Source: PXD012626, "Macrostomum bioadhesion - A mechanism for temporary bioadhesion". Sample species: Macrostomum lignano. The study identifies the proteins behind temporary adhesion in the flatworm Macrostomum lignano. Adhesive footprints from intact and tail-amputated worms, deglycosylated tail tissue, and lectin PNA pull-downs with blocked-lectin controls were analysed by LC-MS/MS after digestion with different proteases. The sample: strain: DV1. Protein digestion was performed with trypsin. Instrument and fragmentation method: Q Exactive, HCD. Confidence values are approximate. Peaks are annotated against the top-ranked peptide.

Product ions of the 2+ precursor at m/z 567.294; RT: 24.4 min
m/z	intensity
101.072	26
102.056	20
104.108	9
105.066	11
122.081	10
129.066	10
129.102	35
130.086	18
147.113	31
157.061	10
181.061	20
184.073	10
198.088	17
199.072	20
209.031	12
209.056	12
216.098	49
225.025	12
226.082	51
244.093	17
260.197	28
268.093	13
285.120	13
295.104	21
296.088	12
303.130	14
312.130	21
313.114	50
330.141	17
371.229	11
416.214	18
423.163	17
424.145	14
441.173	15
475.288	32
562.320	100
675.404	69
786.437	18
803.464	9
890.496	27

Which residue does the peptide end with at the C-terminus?
The residue is lysine (K).

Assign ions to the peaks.
147.113 y1; 260.197 y2; 475.288 y4; 562.320 y5; 675.404 y6; 803.464 y7; 890.496 y8; 244.093 b2; 129.102 y1-H2O; 130.086 y1-NH3; 371.229 y3-NH3; 786.437 y7-NH3; 226.082 b2-H2O; 313.114 b3-H2O; 441.173 b4-H2O; 102.056 a1; 216.098 a2; 303.130 a3; 312.130 int(NSQ-H2O); 330.141 int(NSQ); 416.214 int(SQLS); 101.072 imm(Q)

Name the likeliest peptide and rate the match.
ENSQLSSQLK
Conf.: 0.99

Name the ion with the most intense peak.
m/z 562.320: y5, the last 5 residues (SSQLK), charge 1+.

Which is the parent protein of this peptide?
Uncharacterized protein (BOX15_Mlig010720g2, A0A267EM05), residues 444 to 453.